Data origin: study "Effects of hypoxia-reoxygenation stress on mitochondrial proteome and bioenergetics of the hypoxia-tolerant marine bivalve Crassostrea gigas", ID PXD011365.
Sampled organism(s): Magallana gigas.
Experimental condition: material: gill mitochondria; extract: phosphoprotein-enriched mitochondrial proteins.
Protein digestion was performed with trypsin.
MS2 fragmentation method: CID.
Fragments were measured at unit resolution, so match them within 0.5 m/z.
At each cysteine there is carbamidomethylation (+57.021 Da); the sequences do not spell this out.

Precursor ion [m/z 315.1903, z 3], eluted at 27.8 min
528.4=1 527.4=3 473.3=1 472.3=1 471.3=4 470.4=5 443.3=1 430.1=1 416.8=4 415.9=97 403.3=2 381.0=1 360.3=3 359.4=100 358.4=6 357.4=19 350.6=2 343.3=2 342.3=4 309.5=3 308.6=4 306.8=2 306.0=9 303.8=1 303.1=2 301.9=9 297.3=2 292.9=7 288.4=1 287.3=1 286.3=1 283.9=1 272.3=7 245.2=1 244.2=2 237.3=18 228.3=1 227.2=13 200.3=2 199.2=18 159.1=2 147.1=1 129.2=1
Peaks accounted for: 237.3 = y4^2, 301.9 = y5^2 +E, 359.4 = y6^2 +D, 415.9 = y7^2 +I, 227.2 = b2 +II, 342.3 = b3 +D, 199.2 = a2
Interpretation: IIDEGKLR
Match confidence: very strong
Elemental formula: C41H74N12O13 | Mass error: -0.8 ppm | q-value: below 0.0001 | Protein: Novel STAND NTPase 3 domain-containing protein (CGI_10026128, K1QTJ2) | Residues: 215-222 | Organism: Magallana gigas | Observed mass: 942.549 Da